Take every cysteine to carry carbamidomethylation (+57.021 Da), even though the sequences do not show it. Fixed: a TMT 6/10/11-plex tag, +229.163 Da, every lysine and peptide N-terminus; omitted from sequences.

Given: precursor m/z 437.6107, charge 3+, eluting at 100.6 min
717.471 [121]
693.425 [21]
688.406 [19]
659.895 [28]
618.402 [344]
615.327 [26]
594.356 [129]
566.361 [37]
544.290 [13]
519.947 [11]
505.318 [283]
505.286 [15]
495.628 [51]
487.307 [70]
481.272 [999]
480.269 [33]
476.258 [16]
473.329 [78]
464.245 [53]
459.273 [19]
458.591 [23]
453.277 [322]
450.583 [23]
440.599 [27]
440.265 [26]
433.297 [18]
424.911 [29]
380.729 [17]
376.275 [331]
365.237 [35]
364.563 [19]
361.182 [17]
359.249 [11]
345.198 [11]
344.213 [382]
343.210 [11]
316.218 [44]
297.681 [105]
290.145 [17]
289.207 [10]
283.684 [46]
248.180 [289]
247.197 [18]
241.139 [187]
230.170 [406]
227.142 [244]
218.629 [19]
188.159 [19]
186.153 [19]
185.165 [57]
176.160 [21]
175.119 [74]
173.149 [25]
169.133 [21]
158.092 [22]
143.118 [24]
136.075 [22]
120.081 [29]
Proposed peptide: NHLVLEK
Match confidence: 99%
PTMs: only the fixed ones
Formula: C54[13C]8H105N13[15N]2O15
Calculated monoisotopic mass: 1309.8124 Da
Precursor mass error: -1.6 ppm
Bond coverage: 6 of 6
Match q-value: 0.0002
Taxon: Homo sapiens
Observed mass: 1309.810 Da
Annotation:
230.17: tag ion
241.14: b2++
297.68: b3++
316.22: a1+
344.21: b1+
359.25: y1-NH3+
376.28: y1+
453.28: a2+
459.27: b6-H2O++
464.25: b2-NH3+
481.27: b2+
487.31: y2-H2O+
505.32: y2+
566.36: a3+
594.36: b3+
618.40: y3+
693.43: b4+
717.47: y4+

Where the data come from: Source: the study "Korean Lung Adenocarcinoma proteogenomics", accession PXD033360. The sample originates from Homo sapiens. Experimental condition: material: lung tissue; clinical group: never-smoker lung adenocarcinoma without EGFR or ALK alteration; extract: tryptic peptides, high-pH reversed-phase fraction, global proteome; fraction: 4. Protein digestion was performed with trypsin. Instrument: Q Exactive, HCD.